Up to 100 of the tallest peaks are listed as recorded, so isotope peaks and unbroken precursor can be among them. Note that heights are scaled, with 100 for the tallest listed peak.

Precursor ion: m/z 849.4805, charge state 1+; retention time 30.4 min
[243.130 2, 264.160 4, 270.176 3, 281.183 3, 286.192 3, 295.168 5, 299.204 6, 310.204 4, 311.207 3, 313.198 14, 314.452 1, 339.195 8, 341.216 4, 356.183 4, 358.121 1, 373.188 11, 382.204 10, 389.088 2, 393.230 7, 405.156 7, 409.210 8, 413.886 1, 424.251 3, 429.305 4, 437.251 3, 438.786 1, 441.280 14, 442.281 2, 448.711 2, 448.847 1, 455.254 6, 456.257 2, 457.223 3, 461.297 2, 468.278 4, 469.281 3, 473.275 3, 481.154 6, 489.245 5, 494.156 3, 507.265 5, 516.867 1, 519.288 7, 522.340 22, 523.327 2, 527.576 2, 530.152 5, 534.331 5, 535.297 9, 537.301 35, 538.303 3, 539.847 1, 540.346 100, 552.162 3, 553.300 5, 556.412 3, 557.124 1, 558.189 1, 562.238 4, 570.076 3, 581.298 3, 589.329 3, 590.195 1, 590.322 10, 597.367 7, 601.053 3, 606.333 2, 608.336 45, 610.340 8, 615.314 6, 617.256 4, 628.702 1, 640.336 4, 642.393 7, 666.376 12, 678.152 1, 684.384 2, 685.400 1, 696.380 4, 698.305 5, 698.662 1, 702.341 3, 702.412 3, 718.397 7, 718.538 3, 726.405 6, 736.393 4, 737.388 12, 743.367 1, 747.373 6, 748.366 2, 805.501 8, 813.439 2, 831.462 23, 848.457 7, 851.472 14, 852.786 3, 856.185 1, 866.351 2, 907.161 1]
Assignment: IQAKVGSF
Assignment confidence: 99%
Modified residues: none
Calculated monoisotopic mass: 848.4756 Da
Explained intensity: 46%
Backbone bonds with an ion: 6 of 7
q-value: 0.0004
Observed mass: 848.473 Da
Ion assignments:
| m/z | ion |
|---|---|
| 299.204 | AKV internal |
| 409.210 | y4 |
| 424.251 | b4-NH3 |
| 441.280 | b4 |
| 442.281 | b4 iso1 |
| 519.288 | y5-H2O |
| 522.340 | b5-H2O |
| 523.327 | b5-NH3 |
| 537.301 | y5 |
| 538.303 | y5 iso1 |
| 540.346 | b5 |
| 590.322 | y6-H2O |
| 597.367 | b6 |
| 608.336 | y6 |
| 736.393 | y7 |
| 831.462 | prec-H2O |

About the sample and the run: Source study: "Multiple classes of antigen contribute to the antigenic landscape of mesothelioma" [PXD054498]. The sample derives from Homo sapiens. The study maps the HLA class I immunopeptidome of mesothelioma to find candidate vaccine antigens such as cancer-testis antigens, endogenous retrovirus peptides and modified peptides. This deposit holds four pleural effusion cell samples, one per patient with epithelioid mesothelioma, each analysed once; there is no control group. Prep note: protease digestion skipped. Measurements were performed with Bruker Daltonics timsTOF series as the instrument.